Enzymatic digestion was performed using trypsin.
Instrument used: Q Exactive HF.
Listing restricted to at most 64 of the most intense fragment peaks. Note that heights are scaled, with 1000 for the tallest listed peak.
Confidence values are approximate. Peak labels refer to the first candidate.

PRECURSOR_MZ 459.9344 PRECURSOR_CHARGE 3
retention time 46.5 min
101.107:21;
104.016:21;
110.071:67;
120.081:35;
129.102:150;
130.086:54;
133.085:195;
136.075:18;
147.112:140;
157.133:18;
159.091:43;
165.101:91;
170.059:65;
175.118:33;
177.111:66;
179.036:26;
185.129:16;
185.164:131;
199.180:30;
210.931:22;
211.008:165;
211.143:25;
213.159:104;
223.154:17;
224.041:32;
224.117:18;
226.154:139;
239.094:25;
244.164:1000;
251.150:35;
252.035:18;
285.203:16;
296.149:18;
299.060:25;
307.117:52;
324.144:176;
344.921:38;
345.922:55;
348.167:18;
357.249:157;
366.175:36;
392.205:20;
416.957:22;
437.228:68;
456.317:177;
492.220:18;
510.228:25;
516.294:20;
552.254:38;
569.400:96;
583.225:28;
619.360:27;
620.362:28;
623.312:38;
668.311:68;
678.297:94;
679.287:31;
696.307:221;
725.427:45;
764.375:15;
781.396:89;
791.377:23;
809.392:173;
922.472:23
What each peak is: 147.112: y1 +K, 244.164: y2 +P, 357.249: y3 +I, 456.317: y4 +V, 569.400: y5 +I, 285.203: y5^2, 324.144: b2 +WH, 437.228: b3 +L, 552.254: b4 +D, 696.307: b6 +SG, 809.392: b7 +L, 922.472: b8 +I, 129.102: y1-H2O, 130.086: y1-NH3, 226.154: y2-H2O, 678.297: b6-H2O, 791.377: b7-H2O, 296.149: a2, 668.311: a6, 781.396: a7, 185.164: IV-CO internal, 211.143: IP internal, 213.159: IV internal, 223.154: HL-CO internal, 251.150: HL internal, 366.175: HLD internal, 101.107: imm. K, 110.071: imm. H, 159.091: imm. W
Proposed sequence: WHLDSGLIVIPK (confidence 0.99)
PTMs: none | Molecular formula: C66H104N16O16 | Theoretical neutral mass: 1376.7816 Da | Precursor error: -0.2 ppm | Matched intensity: 71% | Bonds covered: 9 of 11 | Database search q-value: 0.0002 | Neutral mass: 1376.781 Da